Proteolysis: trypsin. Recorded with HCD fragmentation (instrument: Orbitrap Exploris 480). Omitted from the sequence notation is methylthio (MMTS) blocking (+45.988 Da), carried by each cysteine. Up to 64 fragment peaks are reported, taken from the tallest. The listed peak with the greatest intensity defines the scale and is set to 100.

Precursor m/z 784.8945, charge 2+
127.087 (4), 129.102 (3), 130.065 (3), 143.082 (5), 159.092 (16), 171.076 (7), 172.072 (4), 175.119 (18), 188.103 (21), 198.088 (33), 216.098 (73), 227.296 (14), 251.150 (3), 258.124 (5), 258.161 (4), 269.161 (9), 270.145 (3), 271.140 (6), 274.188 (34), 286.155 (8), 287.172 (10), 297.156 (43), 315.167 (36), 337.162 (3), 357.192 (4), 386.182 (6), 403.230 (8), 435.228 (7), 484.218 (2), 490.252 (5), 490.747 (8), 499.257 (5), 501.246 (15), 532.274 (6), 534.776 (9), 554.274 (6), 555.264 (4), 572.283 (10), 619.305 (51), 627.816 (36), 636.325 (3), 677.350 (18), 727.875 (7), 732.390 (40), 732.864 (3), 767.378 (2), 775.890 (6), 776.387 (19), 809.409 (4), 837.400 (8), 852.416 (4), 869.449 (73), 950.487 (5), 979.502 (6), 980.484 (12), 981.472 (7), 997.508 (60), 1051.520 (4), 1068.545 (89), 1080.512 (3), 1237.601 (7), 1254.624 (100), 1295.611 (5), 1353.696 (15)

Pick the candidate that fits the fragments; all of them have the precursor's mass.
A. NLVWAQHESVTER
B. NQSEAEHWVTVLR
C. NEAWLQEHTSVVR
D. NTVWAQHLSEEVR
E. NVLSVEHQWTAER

D.

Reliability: secure
Peak identities:
159.092 → imm(W)
175.119 → y1
188.103 → a2
198.088 → b2-H2O
216.098 → b2
251.150 → internal HL
258.124 → internal WA
258.161 → internal VW-CO
274.188 → y2
286.155 → internal VW
287.172 → a3
297.156 → b3-H2O
315.167 → b3
337.162 → internal AQH
357.192 → internal VWA
386.182 → internal WAQ
403.230 → y3
435.228 → y7++
484.218 → b4-NH3
490.252 → y8-H2O++
490.747 → y8-NH3++
499.257 → y8++
501.246 → b4
532.274 → y4
534.776 → y9++
554.274 → b5-H2O
572.283 → b5
619.305 → y5
627.816 → y10++
677.350 → y11++
727.875 → y12++
732.390 → y6
775.890 → precursor-H2O++
776.387 → precursor-NH3++
809.409 → a7
837.400 → b7
852.416 → y7-NH3
869.449 → y7
950.487 → b8
979.502 → y8-H2O
980.484 → y8-NH3
997.508 → y8
1051.520 → y9-NH3
1068.545 → y9
1237.601 → y10-NH3
1254.624 → y10
1295.611 → b11
1353.696 → y11